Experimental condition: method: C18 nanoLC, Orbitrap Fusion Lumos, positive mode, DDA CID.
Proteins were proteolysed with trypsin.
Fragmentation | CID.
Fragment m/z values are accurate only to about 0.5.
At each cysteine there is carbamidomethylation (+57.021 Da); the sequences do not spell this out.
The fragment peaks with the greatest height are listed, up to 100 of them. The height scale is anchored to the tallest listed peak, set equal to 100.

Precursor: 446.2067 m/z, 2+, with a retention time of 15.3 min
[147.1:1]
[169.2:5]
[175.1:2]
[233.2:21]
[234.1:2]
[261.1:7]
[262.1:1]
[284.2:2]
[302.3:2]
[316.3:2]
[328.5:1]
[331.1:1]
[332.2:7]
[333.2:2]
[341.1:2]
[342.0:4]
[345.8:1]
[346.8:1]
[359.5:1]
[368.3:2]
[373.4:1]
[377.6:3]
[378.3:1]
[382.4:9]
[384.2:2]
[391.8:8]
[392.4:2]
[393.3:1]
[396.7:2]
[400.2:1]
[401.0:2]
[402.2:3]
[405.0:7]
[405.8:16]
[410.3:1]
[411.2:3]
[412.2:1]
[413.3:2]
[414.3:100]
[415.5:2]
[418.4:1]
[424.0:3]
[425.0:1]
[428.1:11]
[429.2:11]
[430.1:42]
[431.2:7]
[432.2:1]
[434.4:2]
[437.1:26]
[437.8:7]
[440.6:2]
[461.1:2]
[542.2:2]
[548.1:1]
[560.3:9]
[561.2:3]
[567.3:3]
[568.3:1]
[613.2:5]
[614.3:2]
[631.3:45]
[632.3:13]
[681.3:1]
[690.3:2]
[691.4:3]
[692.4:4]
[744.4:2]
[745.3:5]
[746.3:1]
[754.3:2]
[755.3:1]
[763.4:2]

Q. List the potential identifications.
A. M[Oxidation]IAEM[Oxidation]HK (confidence 99%)

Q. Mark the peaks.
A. {"233.2": "a2", "261.1": "b2", "316.3": "y5++", "332.2": "b3", "413.3": "y3-H2O", "431.2": "y3", "432.2": "y3 iso1", "437.1": "precursor-H2O++", "542.2": "y4-H2O", "560.3": "y4", "561.2": "y4 iso1", "613.2": "y5-H2O", "631.3": "y5", "632.3": "y5 iso1", "744.4": "y6", "745.3": "b6", "746.3": "b6 iso1"}

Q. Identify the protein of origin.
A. Cysteine--tRNA ligase (cysS, Q8XCT9), residues 92 to 98.

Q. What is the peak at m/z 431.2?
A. m/z 431.2 is y3: the last 3 residues (MHK), charge 1+.

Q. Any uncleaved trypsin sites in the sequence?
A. Count: 0.